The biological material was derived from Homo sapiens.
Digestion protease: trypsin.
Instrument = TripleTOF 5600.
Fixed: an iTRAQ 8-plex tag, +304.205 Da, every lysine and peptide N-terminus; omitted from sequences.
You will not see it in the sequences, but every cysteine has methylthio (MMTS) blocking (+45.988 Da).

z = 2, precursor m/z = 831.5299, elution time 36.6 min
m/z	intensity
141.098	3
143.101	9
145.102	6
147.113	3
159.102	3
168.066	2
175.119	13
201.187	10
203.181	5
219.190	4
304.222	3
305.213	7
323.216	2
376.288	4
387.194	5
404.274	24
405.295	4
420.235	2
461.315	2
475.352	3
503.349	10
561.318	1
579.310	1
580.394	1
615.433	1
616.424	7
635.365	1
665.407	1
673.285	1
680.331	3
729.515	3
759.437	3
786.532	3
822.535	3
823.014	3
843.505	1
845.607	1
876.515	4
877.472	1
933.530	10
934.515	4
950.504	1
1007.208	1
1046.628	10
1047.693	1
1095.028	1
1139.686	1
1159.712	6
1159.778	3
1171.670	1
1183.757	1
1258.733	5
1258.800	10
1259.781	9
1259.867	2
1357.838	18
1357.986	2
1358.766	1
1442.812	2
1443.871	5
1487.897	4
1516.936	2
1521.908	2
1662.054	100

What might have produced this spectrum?
1. VVLIGGKPDR | 0.99

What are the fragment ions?
175.119 -> y1, 305.213 -> cleaved tag, 376.288 -> a1, 387.194 -> y3, 404.274 -> b1, 475.352 -> a2, 503.349 -> b2, 616.424 -> b3, 729.515 -> b4, 786.532 -> b5, 822.535 -> prec-18^2, 823.014 -> prec-17^2, 876.515 -> y5, 933.530 -> y6, 1046.628 -> y7, 1159.712 -> y8, 1258.800 -> y9, 1662.054 -> prec